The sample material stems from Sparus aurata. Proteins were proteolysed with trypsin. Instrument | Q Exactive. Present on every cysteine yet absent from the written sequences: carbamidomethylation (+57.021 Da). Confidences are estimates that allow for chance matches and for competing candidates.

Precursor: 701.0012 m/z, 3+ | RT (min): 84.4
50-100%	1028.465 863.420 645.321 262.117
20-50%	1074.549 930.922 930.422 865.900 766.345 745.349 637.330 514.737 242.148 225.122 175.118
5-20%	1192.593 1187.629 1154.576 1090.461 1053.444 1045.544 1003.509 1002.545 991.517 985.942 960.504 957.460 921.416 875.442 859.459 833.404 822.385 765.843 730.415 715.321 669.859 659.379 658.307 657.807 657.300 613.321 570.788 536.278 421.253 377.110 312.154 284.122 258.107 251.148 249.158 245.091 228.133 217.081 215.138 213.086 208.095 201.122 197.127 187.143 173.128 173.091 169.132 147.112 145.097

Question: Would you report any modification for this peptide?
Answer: No, none.

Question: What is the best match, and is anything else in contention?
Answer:
1. LQESLTDCYKPTEDFVR, probability 99%

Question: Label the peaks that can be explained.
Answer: {"175.118": "y(1)", "225.122": "b(2)-NH3", "242.148": "b(2)", "377.110": "internal-TDC", "421.253": "y(3)", "536.278": "y(4)", "657.807": "y(10)++", "658.307": "y(10)++ M+1", "715.321": "y(11)++", "765.843": "y(12)++", "766.345": "y(12)++ M+1", "822.385": "y(13)++", "863.420": "y(7)", "865.900": "y(14)++", "921.416": "y(15)-H2O++", "930.422": "y(15)++", "930.922": "y(15)++ M+1", "985.942": "y(16)-NH3++", "991.517": "y(8)", "1154.576": "y(9)"}

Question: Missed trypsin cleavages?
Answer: Zero.